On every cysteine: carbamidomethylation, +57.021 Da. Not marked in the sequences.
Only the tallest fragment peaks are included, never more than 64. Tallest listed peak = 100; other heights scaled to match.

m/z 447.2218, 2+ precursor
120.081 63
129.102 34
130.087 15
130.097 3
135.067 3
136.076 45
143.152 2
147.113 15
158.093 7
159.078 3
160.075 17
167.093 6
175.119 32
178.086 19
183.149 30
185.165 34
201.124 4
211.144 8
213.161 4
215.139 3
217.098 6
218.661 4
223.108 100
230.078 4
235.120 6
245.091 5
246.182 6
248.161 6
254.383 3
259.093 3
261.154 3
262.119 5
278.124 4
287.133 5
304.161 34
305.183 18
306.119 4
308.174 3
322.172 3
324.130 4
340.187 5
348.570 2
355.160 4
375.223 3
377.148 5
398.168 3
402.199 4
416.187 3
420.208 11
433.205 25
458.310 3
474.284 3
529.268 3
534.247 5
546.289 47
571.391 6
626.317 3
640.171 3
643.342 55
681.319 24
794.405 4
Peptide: SYPLEER (confidence 99%)
PTMs: none | Formula: C39H60N10O14 | Calculated monoisotopic mass: 892.4290 Da | Mass error: +0.0 ppm | Intensity explained: 51% | Backbone bonds with an ion: 5 of 6 | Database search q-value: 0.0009 | Neutral mass: 892.429 Da | Residues whose order the peaks leave open: S1-Y2
Peak annotations:
* 136.076 = imm(Y)
* 158.093 = y1-NH3
* 175.119 = y1
* 183.149 = int(PL-CO)
* 211.144 = int(PL)
* 223.108 = a2
* 259.093 = int(EE)
* 287.133 = y2-NH3
* 304.161 = y2
* 322.172 = y5 2+
* 340.187 = int(PLE)
* 433.205 = y3
* 546.289 = y4
* 626.317 = y5-NH3
* 643.342 = y5
Likely interfering peptide: VIFNDGTK, charge 2, m/z 447.24; its peaks: y1 147.113, b2 213.161, y2 248.161, y3 305.183, y4 420.208, y6 681.319, y7 794.405

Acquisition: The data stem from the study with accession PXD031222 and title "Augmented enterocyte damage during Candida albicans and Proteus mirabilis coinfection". Organisms in this study: Candida albicans and Proteus mirabilis HI4320. Protein digestion was performed with trypsin. Acquired on Q Exactive HF.